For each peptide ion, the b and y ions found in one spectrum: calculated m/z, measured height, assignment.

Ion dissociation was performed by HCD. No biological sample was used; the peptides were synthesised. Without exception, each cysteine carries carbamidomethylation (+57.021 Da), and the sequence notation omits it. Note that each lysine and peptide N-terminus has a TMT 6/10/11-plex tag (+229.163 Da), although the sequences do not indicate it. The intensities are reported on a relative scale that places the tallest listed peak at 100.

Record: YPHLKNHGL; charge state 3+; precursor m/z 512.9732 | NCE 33
(132.102, 3) "y1"
(189.123, 4) "y2"
(314.176, 36) "b3²⁺"
(326.182, 41) "y3"
(370.718, 4) "b4²⁺"
(393.234, 57) "b1"
(399.245, 18) "y5²⁺"
(440.225, 14) "y4"
(455.787, 29) "y6²⁺"
(490.286, 15) "b2"
(524.317, 5) "y7²⁺"
(549.347, 65) "b5²⁺"
(572.843, 35) "y8²⁺"
(606.369, 100) "b6²⁺"
(627.345, 47) "b3"
(674.898, 12) "b7²⁺"
(740.429, 7) "b4"
(797.483, 15) "y5"
(910.567, 4) "y6"

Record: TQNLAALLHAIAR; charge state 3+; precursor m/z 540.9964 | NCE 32
(175.119, 8) "y1"
(246.156, 5) "y2"
(284.172, 52) "y5²⁺"
(331.218, 2) "b1"
(340.714, 18) "y6²⁺"
(359.240, 13) "y3"
(397.256, 11) "y7²⁺"
(430.277, 48) "y4"
(432.774, 12) "y8²⁺"
(459.276, 12) "b2"
(468.293, 6) "y9²⁺"
(524.835, 1) "y10²⁺"
(567.336, 100) "y5"
(573.319, 64) "b3"
(596.356, 11) "b9²⁺"
(631.875, 8) "b10²⁺"
(680.420, 52) "y6"
(686.403, 25) "b4"
(688.417, 3) "b11²⁺"
(723.935, 2) "b12²⁺"
(757.441, 25) "b5"
(793.504, 24) "y7"
(828.478, 63) "b6"
(864.541, 34) "y8"
(935.578, 18) "y9"
(941.562, 33) "b7"
(1054.646, 18) "b8"

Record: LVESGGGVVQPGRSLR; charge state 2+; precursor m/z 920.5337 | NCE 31
(175.119, 10) "y1"
(288.203, 2) "y2"
(343.254, 11) "b1"
(375.235, 4) "y3"
(442.323, 9) "b2"
(571.365, 14) "b3"
(591.839, 1) "y12²⁺"
(635.355, 12) "y13²⁺"
(658.397, 4) "b4"
(685.410, 6) "y6"
(715.419, 2) "b5"
(733.420, 2) "b13²⁺"
(749.410, 3) "y15²⁺"
(772.440, 2) "b6"
(776.936, 2) "b14²⁺"
(813.469, 1) "y7"
(829.462, 2) "b7"
(833.478, 9) "b15²⁺"
(912.537, 100) "y8"
(928.530, 4) "b8"
(1027.599, 6) "b9"
(1068.627, 1) "y10"
(1155.657, 7) "b10"
(1182.670, 2) "y12"
(1269.702, 5) "y13"
(1398.745, 1) "y14"

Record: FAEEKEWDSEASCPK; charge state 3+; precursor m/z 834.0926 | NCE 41
(376.276, 27) "y1"
(377.239, 33) "b1"
(448.276, 19) "b2"
(473.328, 100) "y2"
(532.313, 7) "b5²⁺"
(577.318, 25) "b3"
(596.834, 17) "b6²⁺"
(633.359, 16) "y3"
(689.874, 5) "b7²⁺"
(706.361, 21) "b4"
(720.391, 17) "y4"
(747.387, 34) "b8²⁺"
(790.904, 7) "b9²⁺"
(791.428, 17) "y5"
(855.425, 12) "b10²⁺"
(890.943, 5) "b11²⁺"
(897.958, 1) "y11²⁺"
(920.471, 7) "y6"
(934.459, 3) "b12²⁺"
(1007.503, 18) "y7"
(1062.520, 1) "y14²⁺"
(1063.619, 3) "b5"
(1122.530, 5) "y8"
(1192.661, 4) "b6"
(1308.609, 3) "y9"
(1437.652, 2) "y10"
(1493.768, 4) "b8"

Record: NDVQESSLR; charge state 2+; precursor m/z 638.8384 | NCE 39
(175.119, 100) "y1"
(288.203, 10) "y2"
(344.213, 24) "b1"
(375.235, 7) "y3"
(459.240, 93) "b2"
(462.267, 49) "y4"
(558.308, 40) "b3"
(591.310, 7) "y5"
(686.367, 31) "b4"
(719.368, 10) "y6"
(815.410, 24) "b5"
(818.437, 40) "y7"
(902.442, 9) "b6"
(933.464, 9) "y8"
(989.474, 13) "b7"
(1102.558, 7) "b8"

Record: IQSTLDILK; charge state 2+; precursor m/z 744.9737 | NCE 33
(343.254, 92) "b1"
(376.276, 82) "y1"
(471.313, 48) "b2"
(489.360, 43) "y2"
(558.345, 19) "b3"
(602.444, 100) "y3"
(659.393, 25) "b4"
(717.471, 37) "y4"
(772.477, 20) "b5"
(830.555, 20) "y5"
(887.504, 94) "b6"
(931.603, 17) "y6"
(1000.588, 29) "b7"
(1018.635, 28) "y7"
(1113.672, 23) "b8"
(1146.693, 29) "y8"

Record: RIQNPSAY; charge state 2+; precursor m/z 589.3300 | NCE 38
(182.081, 22) "y1"
(253.118, 13) "y2"
(371.232, 38) "b4²⁺"
(386.271, 9) "b1"
(419.758, 40) "b5²⁺"
(437.203, 12) "y4"
(463.274, 100) "b6²⁺"
(498.793, 31) "b7²⁺"
(627.414, 10) "b3"
(741.457, 29) "b4"
(925.542, 4) "b6"
(996.579, 5) "b7"

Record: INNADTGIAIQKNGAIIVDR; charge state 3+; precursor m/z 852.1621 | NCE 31
(175.119, 100) "y1"
(343.254, 41) "b1"
(389.214, 9) "y3"
(457.297, 11) "b2"
(502.298, 6) "y4"
(571.340, 8) "b3"
(642.377, 14) "b4"
(728.446, 13) "y11²⁺"
(743.441, 95) "y7"
(757.404, 63) "b5"
(763.964, 6) "y12²⁺"
(849.501, 49) "b12²⁺"
(857.484, 9) "y8"
(899.541, 26) "y15²⁺"
(906.523, 18) "b13²⁺"
(915.473, 18) "b7"
(957.055, 9) "y16²⁺"
(970.552, 12) "b15²⁺"
(992.573, 12) "y17²⁺"
(1027.094, 15) "b16²⁺"
(1028.557, 20) "b8"
(1049.594, 12) "y18²⁺"
(1099.594, 24) "b9"
(1106.616, 16) "y19²⁺"
(1190.684, 55) "b19²⁺"
(1212.679, 10) "b10"
(1342.800, 9) "y10"

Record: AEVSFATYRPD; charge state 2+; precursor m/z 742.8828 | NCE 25
(231.098, 26) "y2"
(301.207, 17) "b1"
(387.199, 3) "y3"
(430.250, 24) "b2"
(529.318, 15) "b3"
(550.262, 3) "y4"
(616.350, 9) "b4"
(627.838, 100) "b9²⁺"
(651.310, 4) "y5"
(676.364, 21) "b10²⁺"
(722.347, 8) "y6"
(763.419, 9) "b5"
(834.456, 11) "b6"
(869.415, 4) "y7"
(935.504, 9) "b7"
(956.447, 12) "y8"
(1055.516, 9) "y9"
(1098.567, 2) "b8"
(1184.558, 6) "y10"

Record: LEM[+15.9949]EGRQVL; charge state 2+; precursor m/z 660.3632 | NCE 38
(132.102, 21) "y1"
(231.170, 31) "y2"
(343.254, 91) "b1"
(359.229, 7) "y3"
(472.297, 100) "b2"
(481.252, 56) "b6²⁺"
(515.330, 7) "y4"
(545.282, 30) "b7²⁺"
(594.816, 27) "b8²⁺"
(701.394, 37) "y6"
(748.375, 29) "b4"
(805.396, 11) "b5"
(848.429, 10) "y7"
(961.497, 3) "b6"
(977.472, 10) "y8"

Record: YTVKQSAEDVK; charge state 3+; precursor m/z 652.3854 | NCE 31
(376.276, 57) "y1"
(393.234, 16) "b1"
(475.344, 68) "y2"
(475.807, 14) "b4²⁺"
(494.281, 8) "b2"
(539.837, 24) "b5²⁺"
(583.353, 19) "b6²⁺"
(590.371, 19) "y3"
(593.350, 8) "b3"
(618.871, 30) "b7²⁺"
(681.903, 11) "y8²⁺"
(683.393, 32) "b8²⁺"
(719.414, 16) "y4"
(731.438, 16) "y9²⁺"
(740.906, 100) "b9²⁺"
(781.961, 35) "y10²⁺"
(790.451, 35) "y5"
(877.483, 11) "y6"